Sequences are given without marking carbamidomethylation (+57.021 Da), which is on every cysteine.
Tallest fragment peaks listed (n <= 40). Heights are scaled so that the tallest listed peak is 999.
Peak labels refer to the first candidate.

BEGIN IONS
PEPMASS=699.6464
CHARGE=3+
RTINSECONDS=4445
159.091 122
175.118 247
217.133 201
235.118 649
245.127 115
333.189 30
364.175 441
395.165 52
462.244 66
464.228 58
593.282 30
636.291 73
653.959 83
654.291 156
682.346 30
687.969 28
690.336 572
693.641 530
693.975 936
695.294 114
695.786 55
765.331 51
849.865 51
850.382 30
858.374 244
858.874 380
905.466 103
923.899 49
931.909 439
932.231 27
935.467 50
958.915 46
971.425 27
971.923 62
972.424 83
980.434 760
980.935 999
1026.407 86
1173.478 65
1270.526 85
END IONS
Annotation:
159.091: W immonium
175.118: y1
217.133: internal-PF-CO
235.118: b2
245.127: internal-PF
364.175: b3-H2O
462.244: y3
593.282: y4
636.291: y10++
653.959: y15+++
654.291: y15+++ isotope
690.336: y5
693.641: p-H2O+++
693.975: p-NH3+++
695.294: b11-H2O++
695.786: b11-NH3++
765.331: y12++
849.865: y13-NH3++
858.374: y13++
858.874: y13++ isotope
905.466: y7
931.909: y14++
971.425: y15-H2O++
971.923: y15-NH3++
972.424: y15-NH3++ isotope
980.434: y15++
980.935: y15++ isotope
Assignment: HPFWEETNESKPMWTR and a sodium ion in place of a proton (+21.982 Da), position not fixed by the fragments, probability 0.90

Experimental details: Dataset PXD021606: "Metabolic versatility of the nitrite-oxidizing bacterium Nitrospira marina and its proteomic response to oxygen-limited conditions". The sample under study is from Nitrospira marina Nb-295. Recorded for this sample: strain: Nb-295; material: cells. Digestion: trypsin. Data acquired on Q Exactive.